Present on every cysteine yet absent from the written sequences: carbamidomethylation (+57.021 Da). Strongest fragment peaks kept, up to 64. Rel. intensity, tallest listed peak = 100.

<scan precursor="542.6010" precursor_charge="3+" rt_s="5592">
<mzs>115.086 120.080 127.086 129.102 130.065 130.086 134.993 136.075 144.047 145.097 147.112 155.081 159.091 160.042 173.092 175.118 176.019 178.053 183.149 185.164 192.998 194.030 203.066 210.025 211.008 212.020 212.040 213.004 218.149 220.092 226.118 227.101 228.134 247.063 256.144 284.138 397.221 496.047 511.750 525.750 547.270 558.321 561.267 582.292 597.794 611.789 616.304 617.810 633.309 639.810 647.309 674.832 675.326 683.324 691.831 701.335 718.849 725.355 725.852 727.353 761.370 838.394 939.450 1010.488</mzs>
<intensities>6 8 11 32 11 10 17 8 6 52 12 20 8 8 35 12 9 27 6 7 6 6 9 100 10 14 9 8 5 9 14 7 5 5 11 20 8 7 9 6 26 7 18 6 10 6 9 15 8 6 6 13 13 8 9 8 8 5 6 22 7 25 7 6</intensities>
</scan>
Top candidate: ATAAECLRHPWLNS 90%
Modifications: only the fixed ones
Calculated mass: 1624.7780 Da
Error: +1.9 ppm
Share of listed intensity explained: 26%
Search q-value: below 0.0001
Neutral mass: 1624.781 Da
Order taken from the database: A1-T2, A4-H9, P10-W11, N13-S14
Fragment annotation:
y2 +NS: 220.092
y5 +PWL: 616.304
y11++: 691.831
y12++ +A: 727.353
b2 +AT: 173.092
b9: 1010.488
b11++ +PW: 647.309
y2-NH3: 203.066
y11-NH3++: 683.324
b2-H2O: 155.081
b3-H2O: 226.118
a2: 145.097
internal-PWL: 397.221
imm(W): 159.091

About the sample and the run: The study covers Homo sapiens and Mus musculus. Peptides were generated by digestion with trypsin. Run on Q Exactive.